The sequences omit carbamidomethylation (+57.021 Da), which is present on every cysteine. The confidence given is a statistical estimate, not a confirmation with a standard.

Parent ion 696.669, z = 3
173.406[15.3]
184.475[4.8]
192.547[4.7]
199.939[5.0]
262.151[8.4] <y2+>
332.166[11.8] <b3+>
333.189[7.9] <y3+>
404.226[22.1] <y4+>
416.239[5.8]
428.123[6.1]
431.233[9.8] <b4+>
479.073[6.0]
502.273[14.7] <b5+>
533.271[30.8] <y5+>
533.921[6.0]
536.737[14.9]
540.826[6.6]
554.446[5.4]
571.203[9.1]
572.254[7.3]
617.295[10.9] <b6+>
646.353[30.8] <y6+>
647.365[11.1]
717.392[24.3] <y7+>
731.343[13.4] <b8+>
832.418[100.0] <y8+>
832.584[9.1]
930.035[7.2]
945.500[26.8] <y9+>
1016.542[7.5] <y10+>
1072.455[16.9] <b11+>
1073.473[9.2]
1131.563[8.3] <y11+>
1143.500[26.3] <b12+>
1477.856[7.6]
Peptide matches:
* IAM[+15.9949]VADGGPEDAIDALEAASR 99%
PTMs: oxidation on M3 | Elemental formula: C86H142N24O34S | Explained intensity: 72% | Cleavages seen: 15 of 20 | Protein: Succinate-semialdehyde dehydrogenase [NADP(+)] GabD (gabD2, A0A0D8FTL2) | Species: Ferrimicrobium acidiphilum | Cleavage: one end was not made by the enzyme

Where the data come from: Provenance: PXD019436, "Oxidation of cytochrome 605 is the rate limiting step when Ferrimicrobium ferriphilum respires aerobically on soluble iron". Taxonomy: Ferrimicrobium acidiphilum DSM 19497. The study asks which respiratory proteins let the acidophilic actinobacterium Ferrimicrobium acidiphilum oxidise extracellular ferrous iron, combining in situ absorbance kinetics on intact cells with genomic and proteomic analysis. For the proteome, a single cell pellet was digested and fractionated offline into 12 fractions, each analysed by LC-MS/MS. Sample conditions: strain: DSM 19497; material: cells. Cleaved with trypsin. The measurements used Orbitrap Fusion as the mass spectrometer and HCD for fragmentation.